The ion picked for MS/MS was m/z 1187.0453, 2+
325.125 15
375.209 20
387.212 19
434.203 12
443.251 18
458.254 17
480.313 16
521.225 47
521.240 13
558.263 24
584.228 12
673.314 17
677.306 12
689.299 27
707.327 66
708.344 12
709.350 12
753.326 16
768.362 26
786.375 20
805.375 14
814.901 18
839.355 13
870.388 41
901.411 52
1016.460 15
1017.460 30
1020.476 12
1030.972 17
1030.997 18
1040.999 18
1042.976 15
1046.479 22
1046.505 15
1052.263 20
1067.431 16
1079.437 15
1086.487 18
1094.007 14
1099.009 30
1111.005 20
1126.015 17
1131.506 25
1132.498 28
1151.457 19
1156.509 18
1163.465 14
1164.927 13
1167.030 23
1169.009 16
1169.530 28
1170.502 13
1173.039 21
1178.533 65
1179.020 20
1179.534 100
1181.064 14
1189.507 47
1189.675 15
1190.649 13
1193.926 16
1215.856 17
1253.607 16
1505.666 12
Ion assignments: {"434.203": "y4", "521.225": "y5 +S", "707.327": "y7 +SV", "870.388": "y8 +Y", "1017.460": "y9 +F", "1131.506": "y10 +N", "1094.007": "y19²⁺", "558.263": "b4", "786.375": "b6 +DL", "901.411": "b7 +D", "768.362": "b6-H2O", "1178.533": "prec-NH3²⁺"}
Match: WQKDDLDNNLNFYSVSSDGR, very high, 99%
Formula: C102H149N29O37 | Cleavages seen: 10 of 19 | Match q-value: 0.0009 | Order not fixed by the main ion series: Q2-D4, D5-L6, N8-L10, S14-V15, S17-R20

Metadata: The biological material was derived from Adineta vaga. Conditions of this sample: material: whole animal soluble protein extract. Peptides were produced with trypsin as the protease. The spectra were recorded on timsTOF Pro.